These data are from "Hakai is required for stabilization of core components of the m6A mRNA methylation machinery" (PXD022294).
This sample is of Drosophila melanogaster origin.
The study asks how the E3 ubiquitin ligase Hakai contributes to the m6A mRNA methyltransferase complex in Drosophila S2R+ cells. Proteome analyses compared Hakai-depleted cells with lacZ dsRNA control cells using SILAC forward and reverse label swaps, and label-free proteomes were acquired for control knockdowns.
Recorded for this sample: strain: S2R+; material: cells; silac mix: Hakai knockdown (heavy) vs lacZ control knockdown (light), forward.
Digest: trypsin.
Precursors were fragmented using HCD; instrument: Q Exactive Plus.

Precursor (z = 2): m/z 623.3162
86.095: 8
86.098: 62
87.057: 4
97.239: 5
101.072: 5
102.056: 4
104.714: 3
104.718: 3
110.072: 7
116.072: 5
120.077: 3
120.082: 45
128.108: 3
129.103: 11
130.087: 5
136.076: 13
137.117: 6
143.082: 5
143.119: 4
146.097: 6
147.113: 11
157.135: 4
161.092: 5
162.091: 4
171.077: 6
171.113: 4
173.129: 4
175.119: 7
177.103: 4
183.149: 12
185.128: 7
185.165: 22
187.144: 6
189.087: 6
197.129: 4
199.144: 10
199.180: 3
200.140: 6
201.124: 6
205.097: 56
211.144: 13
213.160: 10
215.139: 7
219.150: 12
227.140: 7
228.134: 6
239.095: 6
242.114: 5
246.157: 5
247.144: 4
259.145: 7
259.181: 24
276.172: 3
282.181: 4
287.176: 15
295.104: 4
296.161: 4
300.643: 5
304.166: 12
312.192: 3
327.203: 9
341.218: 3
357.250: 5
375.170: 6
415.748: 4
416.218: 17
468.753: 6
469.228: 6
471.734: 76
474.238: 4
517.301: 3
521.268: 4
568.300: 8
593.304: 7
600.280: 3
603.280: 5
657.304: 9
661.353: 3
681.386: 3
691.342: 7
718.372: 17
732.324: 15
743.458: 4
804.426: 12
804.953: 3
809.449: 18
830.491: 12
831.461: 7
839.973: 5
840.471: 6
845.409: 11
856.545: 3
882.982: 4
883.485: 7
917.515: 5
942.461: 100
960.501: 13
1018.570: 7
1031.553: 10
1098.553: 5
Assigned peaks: {"y(1)": 147.11, "y(2)": 375.17, "y(3)": 474.24, "y(4)": 603.28, "y(5)": 732.32, "y(6)": 845.41, "y(7)": 942.46, "y(7)++": 471.73, "y(8)++": 521.27, "y(9)": 1098.55, "b(2)": 205.10, "b(3)": 304.17, "y(1)-H2O": 129.10, "y(1)-NH3": 130.09, "a(2)": 177.10, "a(3)": 276.17, "internal-PL-CO": 183.15, "internal-VP": 197.13, "internal-PL": 211.14, "internal-PLEE": 469.23, "internal-PLEEV": 568.30, "immonium L/I": 86.10, "immonium E": 102.06, "immonium F": 120.08}
Interpretation: FGVPLEEVC[Nethylmaleimide]K
Confidence: 99%
Other candidates: none in contention
Chemical formula: C57H88N12O17S | Theoretical neutral mass: 1244.6111 Da | Precursor error: +5.4 ppm